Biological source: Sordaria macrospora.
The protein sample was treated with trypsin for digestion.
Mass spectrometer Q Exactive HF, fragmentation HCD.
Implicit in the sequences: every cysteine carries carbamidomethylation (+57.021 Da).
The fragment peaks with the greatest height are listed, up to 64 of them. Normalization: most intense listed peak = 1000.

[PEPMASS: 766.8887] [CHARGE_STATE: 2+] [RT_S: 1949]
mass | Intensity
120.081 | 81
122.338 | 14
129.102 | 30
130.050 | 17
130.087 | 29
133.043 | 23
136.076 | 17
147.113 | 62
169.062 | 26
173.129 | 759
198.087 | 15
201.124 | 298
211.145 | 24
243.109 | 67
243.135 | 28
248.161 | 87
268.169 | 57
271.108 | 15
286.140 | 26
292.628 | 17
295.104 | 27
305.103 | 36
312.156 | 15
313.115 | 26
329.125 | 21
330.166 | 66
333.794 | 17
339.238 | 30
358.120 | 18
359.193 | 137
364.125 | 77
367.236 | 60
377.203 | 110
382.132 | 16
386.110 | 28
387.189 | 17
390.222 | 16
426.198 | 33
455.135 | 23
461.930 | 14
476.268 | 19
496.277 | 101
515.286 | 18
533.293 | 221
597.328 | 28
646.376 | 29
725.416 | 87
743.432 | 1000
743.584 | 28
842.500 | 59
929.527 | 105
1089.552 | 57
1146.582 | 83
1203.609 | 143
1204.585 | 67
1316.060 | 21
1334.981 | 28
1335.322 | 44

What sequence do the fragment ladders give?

The neutral mass is 1531.763 Da for the 2+ precursor at m/z 766.8887.

From a start of water plus a proton (19.018), the y ions read from the C-terminal end:
y1 147.113: +128.095 = K
y2 248.161: +101.048 = T
y3 377.203: +129.042 = E
y4 476.268: +99.065 = V
y5 533.293: +57.025 = G
y6 646.376: +113.083 = L/I
y7 743.432: +97.056 = P
y8 842.500: +99.068 = V
y9 929.527: +87.027 = S
y10 1089.552: +160.025 = C(+57.02)
y11 1146.582: +57.030 = G
y12 1203.609: +57.027 = G
Spacing between the final y ion and MH+: 329.16 = a gap (residues unknown)

b series (read from the N-terminus; start 1.007, a proton):
b2 201.124: +200.117 = a gap that could be L/I + S, or T + V
b3 330.166: +129.042 = E
b4 387.189: +57.023 = G

These singly charged ions give only part of the sequence: <200.117>EGGCSVPLGVETK. I and L are not distinguished.

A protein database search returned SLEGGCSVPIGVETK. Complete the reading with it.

The gap of 200.117 is SL, calculated 200.116.
Peptide mass: 1531.755 Da (calculated).

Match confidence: 0.99
Annotated peaks:
129.102,y1-H2O
130.087,y1-NH3
133.043,imm(C(cam))
147.113,y1
173.129,a2
201.124,b2
211.145,PI internal
243.135,LE internal
248.161,y2
286.140,GVE internal
312.156,b3-H2O
330.166,b3
359.193,y3-H2O
367.236,VPIG internal
377.203,y3
387.189,b4
426.198,b5-H2O
476.268,y4
496.277,PIGVE internal
515.286,y5-H2O
533.293,y5
597.328,PIGVET internal
646.376,y6
725.416,y7-H2O
743.432,y7
842.500,y8
929.527,y9
1089.552,y10
1146.582,y11
1203.609,y12